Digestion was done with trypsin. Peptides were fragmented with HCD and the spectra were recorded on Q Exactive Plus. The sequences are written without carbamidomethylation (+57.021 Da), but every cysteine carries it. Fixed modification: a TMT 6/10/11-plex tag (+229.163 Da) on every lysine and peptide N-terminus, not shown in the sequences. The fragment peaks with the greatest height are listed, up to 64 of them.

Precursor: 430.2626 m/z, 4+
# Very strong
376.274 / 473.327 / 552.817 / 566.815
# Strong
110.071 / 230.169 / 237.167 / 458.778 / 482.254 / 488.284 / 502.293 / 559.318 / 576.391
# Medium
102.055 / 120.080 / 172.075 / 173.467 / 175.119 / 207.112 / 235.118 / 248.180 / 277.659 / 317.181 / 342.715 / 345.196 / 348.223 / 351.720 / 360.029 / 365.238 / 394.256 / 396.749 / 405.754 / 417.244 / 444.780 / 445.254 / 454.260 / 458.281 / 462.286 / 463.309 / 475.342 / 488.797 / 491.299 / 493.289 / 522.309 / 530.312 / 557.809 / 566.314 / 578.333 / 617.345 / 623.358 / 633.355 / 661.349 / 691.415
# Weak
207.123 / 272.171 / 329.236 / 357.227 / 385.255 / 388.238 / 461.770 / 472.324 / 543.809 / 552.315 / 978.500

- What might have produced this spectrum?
  KAEESELPK
Reliability: 0.99

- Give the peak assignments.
  376.274 = y1 | 473.327 = y2 | 237.167 = y2++ | 394.256 = b3++ | 458.778 = b4++ | 502.293 = b5++ | 566.815 = b6++ | 623.358 = b7++ | 385.255 = b3-H2O++ | 493.289 = b5-H2O++ | 557.809 = b6-H2O++ | 102.055 = immonium E | 230.169 = whole tag